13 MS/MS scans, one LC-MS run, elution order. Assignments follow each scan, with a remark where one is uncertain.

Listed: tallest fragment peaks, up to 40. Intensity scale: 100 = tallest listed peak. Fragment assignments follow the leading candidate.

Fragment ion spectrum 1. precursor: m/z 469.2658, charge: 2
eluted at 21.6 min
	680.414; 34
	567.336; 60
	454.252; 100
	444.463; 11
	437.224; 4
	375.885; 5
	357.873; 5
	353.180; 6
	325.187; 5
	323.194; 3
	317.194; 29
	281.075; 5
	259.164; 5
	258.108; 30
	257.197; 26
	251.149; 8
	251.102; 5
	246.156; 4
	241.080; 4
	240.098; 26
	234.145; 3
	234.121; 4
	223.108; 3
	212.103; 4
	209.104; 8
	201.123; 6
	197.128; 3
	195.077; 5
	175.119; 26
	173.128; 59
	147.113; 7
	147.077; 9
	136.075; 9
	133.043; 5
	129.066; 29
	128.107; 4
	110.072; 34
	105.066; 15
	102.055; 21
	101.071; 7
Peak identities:
y1	175.12
y2	246.16
y3	317.19
y4	454.25
y5	567.34
y6	680.41
b2	258.11
y4-NH3	437.22
b2-H2O	240.10
b2-NH3	241.08
b3-H2O	353.18
a1	102.06
internal-HA	209.10
internal-LH	251.15
immonium Q	101.07
immonium H	110.07
First choice: EQILHAAR (prob. 0.99)
Calculated mass: 936.5141 Da; Precursor error: +3.1 ppm

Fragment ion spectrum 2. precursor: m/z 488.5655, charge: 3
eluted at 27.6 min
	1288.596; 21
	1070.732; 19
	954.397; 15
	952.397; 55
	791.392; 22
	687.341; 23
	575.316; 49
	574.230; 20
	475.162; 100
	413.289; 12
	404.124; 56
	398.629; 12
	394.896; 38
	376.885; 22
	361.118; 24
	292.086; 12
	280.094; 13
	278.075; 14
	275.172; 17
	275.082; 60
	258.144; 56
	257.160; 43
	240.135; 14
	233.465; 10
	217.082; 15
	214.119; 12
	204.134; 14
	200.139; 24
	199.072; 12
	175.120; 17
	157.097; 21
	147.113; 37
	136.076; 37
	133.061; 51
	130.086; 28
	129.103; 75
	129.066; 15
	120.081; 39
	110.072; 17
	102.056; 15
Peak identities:
y1	147.11
y2	275.17
y6	575.32
y8	791.39
b2	275.08
b3	404.12
b4	475.16
b5	574.23
y1-H2O	129.10
y1-NH3	130.09
y2-H2O	257.16
y2-NH3	258.14
internal-GGV	214.12
internal-C[+57.0215]EA	361.12
immonium E	102.06
First choice: NC[+57.0215]EAVVTDSGGVQK (prob. 0.99)
Calculated mass: 1462.6722 Da; Precursor error: +1.7 ppm

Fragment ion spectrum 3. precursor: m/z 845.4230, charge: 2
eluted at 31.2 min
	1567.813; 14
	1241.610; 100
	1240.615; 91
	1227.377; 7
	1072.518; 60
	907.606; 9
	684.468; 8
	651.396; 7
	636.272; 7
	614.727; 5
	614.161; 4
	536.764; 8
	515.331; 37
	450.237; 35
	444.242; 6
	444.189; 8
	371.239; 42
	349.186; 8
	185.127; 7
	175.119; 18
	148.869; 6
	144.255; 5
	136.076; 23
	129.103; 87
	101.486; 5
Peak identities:
y1	175.12
y4	515.33
y9	1072.52
y9++	536.76
y11	1240.62
b3	349.19
b4	450.24
immonium Y	136.08
y11 isotope	1241.61
First choice: YGKTPAPC[+57.0215]NADLVQR (prob. 0.90)
Calculated mass: 1688.8304 Da; Precursor error: +0.6 ppm

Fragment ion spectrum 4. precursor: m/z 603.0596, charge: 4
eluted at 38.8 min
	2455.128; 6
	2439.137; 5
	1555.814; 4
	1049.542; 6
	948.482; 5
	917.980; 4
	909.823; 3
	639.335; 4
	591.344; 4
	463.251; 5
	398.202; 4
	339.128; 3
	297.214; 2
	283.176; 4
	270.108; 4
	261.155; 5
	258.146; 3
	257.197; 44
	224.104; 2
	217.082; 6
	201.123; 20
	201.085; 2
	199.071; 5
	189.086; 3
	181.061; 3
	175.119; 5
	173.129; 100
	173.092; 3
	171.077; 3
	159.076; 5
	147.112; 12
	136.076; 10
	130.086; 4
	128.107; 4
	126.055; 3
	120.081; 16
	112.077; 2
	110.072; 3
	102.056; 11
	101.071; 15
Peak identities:
y1	147.11
y4	463.25
y5	591.34
y9	1049.54
y16++	917.98
b2	201.12
y1-NH3	130.09
y2-NH3	258.15
y3-NH3++	173.09
a2	173.13
internal-SA	159.08
internal-TS-H2O	171.08
internal-TS	189.09
internal-ES-H2O	199.07
internal-ES	217.08
internal-PGK	283.18
internal-PGKD	398.20
immonium Q	101.07
immonium E	102.06
immonium F	120.08
First choice: TVESASPGKDIQFTDEIKTSQK (prob. 0.90)
Calculated mass: 2408.2071 Da; Precursor error: +0.9 ppm

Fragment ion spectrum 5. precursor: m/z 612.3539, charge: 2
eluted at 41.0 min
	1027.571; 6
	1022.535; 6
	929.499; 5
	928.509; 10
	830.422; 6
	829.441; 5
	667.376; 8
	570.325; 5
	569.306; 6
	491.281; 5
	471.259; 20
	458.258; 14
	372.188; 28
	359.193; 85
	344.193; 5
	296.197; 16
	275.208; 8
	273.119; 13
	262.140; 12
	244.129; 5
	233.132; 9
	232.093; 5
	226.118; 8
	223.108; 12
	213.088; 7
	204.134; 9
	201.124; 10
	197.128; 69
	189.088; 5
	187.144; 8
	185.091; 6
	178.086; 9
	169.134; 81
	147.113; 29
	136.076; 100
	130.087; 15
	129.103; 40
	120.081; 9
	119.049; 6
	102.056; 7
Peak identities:
y1	147.11
y2	262.14
y3	359.19
y4	458.26
y8	829.44
y9	928.51
y10	1027.57
b2	197.13
b3	296.20
b7	667.38
y1-H2O	129.10
y1-NH3	130.09
y2-H2O	244.13
a2	169.13
internal-PD-CO	185.09
internal-PD	213.09
internal-SAN	273.12
internal-VSAN	372.19
First choice: VPVVSANVVPDK (prob. 0.99)
Calculated mass: 1222.6921 Da; Precursor error: +0.9 ppm

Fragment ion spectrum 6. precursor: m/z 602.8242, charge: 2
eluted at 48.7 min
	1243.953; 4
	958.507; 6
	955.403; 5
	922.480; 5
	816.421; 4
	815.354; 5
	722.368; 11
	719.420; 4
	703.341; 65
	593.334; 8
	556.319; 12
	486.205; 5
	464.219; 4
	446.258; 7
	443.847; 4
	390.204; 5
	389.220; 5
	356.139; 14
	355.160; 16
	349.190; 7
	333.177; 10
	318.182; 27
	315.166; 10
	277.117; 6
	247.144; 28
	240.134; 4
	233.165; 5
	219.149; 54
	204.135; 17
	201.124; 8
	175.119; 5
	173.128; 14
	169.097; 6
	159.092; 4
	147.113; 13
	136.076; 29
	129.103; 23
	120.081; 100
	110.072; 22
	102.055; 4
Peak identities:
y1	147.11
y3	349.19
y4	464.22
y7	703.34
y8	816.42
y10	958.51
b2	247.14
b3	318.18
b4	389.22
y1-H2O	129.10
y2-NH3	201.12
a2	219.15
internal-PA	169.10
internal-PAA	240.13
internal-PAAD	355.16
internal-PAADM	486.21
immonium F	120.08
First choice: FVAAIPAADMAK (prob. 0.99)
Calculated mass: 1203.6322 Da; Precursor error: +1.4 ppm
Apparently also in the isolation window: MSHVSTGGGASLEFLEGK [z=3] - y2 204.14, y3 333.18, b3 356.14, y4 446.26, y5 593.33, y6 722.37

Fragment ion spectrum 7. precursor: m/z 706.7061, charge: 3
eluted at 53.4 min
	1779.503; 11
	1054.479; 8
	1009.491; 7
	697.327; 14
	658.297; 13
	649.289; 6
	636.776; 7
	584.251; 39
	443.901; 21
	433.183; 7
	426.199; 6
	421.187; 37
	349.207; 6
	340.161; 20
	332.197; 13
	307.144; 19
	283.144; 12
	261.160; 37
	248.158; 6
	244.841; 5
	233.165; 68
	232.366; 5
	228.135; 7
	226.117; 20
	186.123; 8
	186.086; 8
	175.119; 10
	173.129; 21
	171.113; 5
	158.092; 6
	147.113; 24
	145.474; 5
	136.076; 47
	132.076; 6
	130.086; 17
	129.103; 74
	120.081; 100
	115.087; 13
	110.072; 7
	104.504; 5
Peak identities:
y1	147.11
y2	307.14
y3	421.19
y4	584.25
y1-H2O	129.10
y1-NH3	130.09
b6-NH3++	332.20
internal-PQN	340.16
immonium Y	136.08
First choice: VKLPQNIASIGDNALYNC[+57.0215]K (prob. 0.90)
Calculated mass: 2117.0939 Da; Precursor error: +1.2 ppm

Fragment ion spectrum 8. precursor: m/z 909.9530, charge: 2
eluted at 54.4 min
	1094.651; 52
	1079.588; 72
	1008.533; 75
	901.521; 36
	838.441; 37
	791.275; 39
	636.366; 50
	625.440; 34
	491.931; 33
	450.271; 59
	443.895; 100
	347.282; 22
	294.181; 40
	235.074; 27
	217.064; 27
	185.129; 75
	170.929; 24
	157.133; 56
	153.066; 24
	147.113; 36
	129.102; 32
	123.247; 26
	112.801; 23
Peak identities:
y1	147.11
y2	294.18
y4	450.27
y6	636.37
y10	1008.53
b2	185.13
y1-H2O	129.10
a2	157.13
internal-SM[+15.9949]-H2O	217.06
internal-SM[+15.9949]	235.07
First choice: LAASM[+15.9949]SYASDAVSVGVFK (prob. 0.90)
Calculated mass: 1817.8870 Da; Precursor error: +2.5 ppm

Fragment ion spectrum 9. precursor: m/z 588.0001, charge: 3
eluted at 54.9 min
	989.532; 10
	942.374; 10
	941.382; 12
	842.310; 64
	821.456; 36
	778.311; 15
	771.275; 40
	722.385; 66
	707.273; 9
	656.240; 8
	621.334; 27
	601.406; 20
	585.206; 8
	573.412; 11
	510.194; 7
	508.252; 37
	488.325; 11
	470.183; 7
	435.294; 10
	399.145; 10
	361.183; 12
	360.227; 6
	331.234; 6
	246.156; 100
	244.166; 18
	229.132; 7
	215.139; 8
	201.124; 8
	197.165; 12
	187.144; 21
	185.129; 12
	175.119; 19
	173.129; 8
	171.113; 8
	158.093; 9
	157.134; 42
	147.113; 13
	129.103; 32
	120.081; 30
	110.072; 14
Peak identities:
y1	147.11
y3	331.23
b4	488.33
b5	601.41
y1-H2O	129.10
y2-NH3	201.12
a5	573.41
immonium F	120.08
First choice: KIFVIPTNEELM[+15.9949]IAK (prob. 0.90)
Calculated mass: 1760.9746 Da; Precursor error: +2.2 ppm
Apparently also in the isolation window: NM[+15.9949]HADADAVVTLFDAR [z=3] - y1 175.12, y2 246.16, y3 361.18, b3 399.15, b4 470.18, y4 508.25, b5 585.21, y5 621.33, y6 722.39, b7 771.28, y7 821.46, b8 842.31, b9 941.38

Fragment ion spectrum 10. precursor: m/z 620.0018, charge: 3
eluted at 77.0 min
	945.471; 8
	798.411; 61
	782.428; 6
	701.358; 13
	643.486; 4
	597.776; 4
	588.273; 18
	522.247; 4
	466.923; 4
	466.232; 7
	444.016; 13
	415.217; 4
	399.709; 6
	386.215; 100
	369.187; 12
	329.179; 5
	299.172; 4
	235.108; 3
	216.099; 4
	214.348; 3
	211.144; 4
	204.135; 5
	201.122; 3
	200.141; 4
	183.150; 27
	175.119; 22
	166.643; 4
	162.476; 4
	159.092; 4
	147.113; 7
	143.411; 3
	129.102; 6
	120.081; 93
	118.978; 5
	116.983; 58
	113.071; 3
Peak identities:
y1	175.12
y3	386.22
y5	588.27
y6	701.36
y7	798.41
y7++	399.71
y8	945.47
y3-NH3	369.19
internal-PI-CO	183.15
internal-IS	201.12
internal-PI	211.14
internal-TN	216.10
internal-NIA	299.17
internal-ITN	329.18
immonium F	120.08
immonium W	159.09
First choice: WTITNIAIFPISDPNR (prob. 0.90)
Calculated mass: 1856.9785 Da; Precursor error: +2.7 ppm

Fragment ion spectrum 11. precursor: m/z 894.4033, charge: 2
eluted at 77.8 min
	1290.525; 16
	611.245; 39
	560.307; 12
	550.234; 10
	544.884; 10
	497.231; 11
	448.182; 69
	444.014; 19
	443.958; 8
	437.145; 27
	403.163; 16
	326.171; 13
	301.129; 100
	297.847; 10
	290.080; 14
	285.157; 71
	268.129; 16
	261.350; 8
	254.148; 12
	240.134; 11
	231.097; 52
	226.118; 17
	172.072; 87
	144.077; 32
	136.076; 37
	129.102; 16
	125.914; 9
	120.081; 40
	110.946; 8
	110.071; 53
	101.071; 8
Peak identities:
y3	448.18
y4	611.25
b2	172.07
b3	285.16
b3-NH3	268.13
b5-H2O	497.23
a2	144.08
internal-TE	231.10
internal-C[+57.0215]E	290.08
internal-YH	301.13
internal-EIC[+57.0215]	403.16
internal-IC[+57.0215]EF	550.23
immonium H	110.07
immonium F	120.08
immonium Y	136.08
First choice: NGLTEIC[+57.0215]EFIYHYE (prob. 0.90)
Calculated mass: 1786.7872 Da; Precursor error: +2.7 ppm

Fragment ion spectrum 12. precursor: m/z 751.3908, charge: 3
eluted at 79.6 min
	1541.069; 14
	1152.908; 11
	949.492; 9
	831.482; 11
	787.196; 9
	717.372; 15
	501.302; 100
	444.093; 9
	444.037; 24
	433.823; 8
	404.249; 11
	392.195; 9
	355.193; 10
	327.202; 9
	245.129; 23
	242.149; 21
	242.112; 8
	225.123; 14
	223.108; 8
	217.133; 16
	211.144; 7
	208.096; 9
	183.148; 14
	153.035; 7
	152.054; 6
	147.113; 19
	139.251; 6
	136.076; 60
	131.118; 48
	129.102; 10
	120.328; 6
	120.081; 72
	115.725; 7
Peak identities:
y1	147.11
y4	404.25
y5	501.30
y7	717.37
b2	242.15
y1-H2O	129.10
b2-NH3	225.12
internal-PL-CO	183.15
internal-PL	211.14
internal-PF-CO	217.13
internal-PSG	242.11
internal-PF	245.13
internal-PFF	392.20
immonium F	120.08
immonium Y	136.08
First choice: LQPLPFFASYEEITDPSGIK (prob. 0.90)
Calculated mass: 2251.1413 Da; Precursor error: +4.1 ppm

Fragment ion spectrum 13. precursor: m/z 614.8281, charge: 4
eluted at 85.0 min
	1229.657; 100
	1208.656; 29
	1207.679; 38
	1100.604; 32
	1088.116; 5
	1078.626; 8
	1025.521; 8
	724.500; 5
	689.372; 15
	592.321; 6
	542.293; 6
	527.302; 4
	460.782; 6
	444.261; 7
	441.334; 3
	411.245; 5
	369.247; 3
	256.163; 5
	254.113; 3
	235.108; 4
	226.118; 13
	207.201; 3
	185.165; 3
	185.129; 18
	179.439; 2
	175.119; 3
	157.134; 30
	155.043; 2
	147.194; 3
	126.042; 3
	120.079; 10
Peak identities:
y1	175.12
y5	592.32
y6	689.37
b12	1208.66
b3-H2O	254.11
immonium F	120.08
First choice: EAAAVPQVETIVLSMDLPFAQAR (prob. 0.60)

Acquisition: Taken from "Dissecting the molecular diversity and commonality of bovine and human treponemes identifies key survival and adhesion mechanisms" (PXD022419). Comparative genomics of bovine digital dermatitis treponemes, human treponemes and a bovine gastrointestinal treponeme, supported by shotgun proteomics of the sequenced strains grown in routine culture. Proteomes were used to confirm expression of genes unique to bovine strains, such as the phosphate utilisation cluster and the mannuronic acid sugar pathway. Enzyme used for proteolysis: trypsin. Instrument: Q Exactive.